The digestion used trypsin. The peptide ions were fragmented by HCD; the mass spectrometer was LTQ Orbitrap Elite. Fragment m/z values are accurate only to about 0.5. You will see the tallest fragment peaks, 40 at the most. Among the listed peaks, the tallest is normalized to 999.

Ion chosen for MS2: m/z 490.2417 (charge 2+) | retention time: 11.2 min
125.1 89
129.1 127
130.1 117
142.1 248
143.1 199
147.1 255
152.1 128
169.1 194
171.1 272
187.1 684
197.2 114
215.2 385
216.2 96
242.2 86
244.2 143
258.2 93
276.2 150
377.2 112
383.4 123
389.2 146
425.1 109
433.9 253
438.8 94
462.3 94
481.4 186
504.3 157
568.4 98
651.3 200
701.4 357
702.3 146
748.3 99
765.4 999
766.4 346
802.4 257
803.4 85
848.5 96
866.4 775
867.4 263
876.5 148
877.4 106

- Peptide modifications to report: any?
  Yes, it bears oxidation on M4.

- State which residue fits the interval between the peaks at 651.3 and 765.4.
  It works out to 114.1, which fits asparagine (N) (residue mass 114.0).

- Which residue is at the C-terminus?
  K = lysine.

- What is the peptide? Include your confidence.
  LTNM[Oxidation]DIEK (confident)

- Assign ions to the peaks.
  * 129.1 = y1-H2O
* 147.1 = y1
* 187.1 = a2
* 197.2 = b2-H2O
* 215.2 = b2
* 258.2 = y2-H2O
* 276.2 = y2
* 383.4 = y6^2+
* 389.2 = y3
* 433.9 = y7^2+
* 481.4 = parent-H2O^2+
* 504.3 = y4
* 651.3 = y5
* 748.3 = y6-NH3
* 765.4 = y6
* 766.4 = y6 isotope
* 866.4 = y7
* 867.4 = y7 isotope

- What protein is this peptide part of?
  Peptidase S8 and S53 subtilisin kexin sedolisin (Ccel_3196, B8I0G0, Ruminiclostridium cellulolyticum), residues 191 to 198.

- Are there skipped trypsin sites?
  No site was missed.